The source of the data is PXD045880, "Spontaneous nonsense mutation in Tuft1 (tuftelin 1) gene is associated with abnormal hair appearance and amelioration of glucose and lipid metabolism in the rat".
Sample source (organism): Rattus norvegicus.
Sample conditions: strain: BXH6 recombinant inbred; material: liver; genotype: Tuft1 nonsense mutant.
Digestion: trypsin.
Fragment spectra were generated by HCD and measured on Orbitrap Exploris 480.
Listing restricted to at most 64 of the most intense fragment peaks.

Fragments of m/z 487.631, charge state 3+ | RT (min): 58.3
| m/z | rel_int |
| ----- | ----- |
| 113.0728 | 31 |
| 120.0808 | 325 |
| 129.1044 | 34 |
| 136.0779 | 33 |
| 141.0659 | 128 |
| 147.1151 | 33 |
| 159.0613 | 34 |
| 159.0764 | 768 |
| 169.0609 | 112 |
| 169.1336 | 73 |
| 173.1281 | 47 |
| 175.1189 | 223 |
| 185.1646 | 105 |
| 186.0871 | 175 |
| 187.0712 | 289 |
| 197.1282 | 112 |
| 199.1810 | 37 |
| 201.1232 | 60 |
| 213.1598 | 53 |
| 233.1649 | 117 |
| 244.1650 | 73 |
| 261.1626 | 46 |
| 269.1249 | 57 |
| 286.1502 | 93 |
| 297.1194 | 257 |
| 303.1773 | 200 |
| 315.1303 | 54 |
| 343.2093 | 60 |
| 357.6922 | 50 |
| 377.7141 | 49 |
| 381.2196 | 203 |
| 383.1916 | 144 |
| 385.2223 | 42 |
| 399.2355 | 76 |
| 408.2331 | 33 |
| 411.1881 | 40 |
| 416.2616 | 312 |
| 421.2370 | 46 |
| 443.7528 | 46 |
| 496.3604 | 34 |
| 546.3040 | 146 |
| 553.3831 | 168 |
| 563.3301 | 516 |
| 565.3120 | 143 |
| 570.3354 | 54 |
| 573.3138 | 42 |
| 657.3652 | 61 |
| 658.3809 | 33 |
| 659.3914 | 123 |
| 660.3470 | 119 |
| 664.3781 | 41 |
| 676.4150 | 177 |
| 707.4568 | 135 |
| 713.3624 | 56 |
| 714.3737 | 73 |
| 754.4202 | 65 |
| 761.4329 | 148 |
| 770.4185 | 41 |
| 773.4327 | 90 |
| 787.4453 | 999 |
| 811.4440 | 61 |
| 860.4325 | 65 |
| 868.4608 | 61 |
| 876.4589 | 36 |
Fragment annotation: 175.1189 [y1+ +R]; 343.2093 [y3+ +AP]; 570.3354 [y5+ +NL]; 657.3652 [y6+ +S]; 754.4202 [y7+ +P]; 377.7141 [y7++]; 811.4440 [y8+ +G]; 496.3604 [b4+]; 553.3831 [b5+ +G]; 707.4568 [b7+ +PG]
Suggested sequence: RLLLGPGPSNLAPR
Estimated probability: 90%
Modified residues: none | Formula: C65H113N21O17 | Calculated mass: 1459.8623 Da | Intensity explained: 11% | Cleavages seen: 8 of 13 | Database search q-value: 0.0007 | Protein match: Alanine--glyoxylate aminotransferase (Agxt, P09139) | Residues the ladder does not order: R1-L4, N10-L11, A12-P13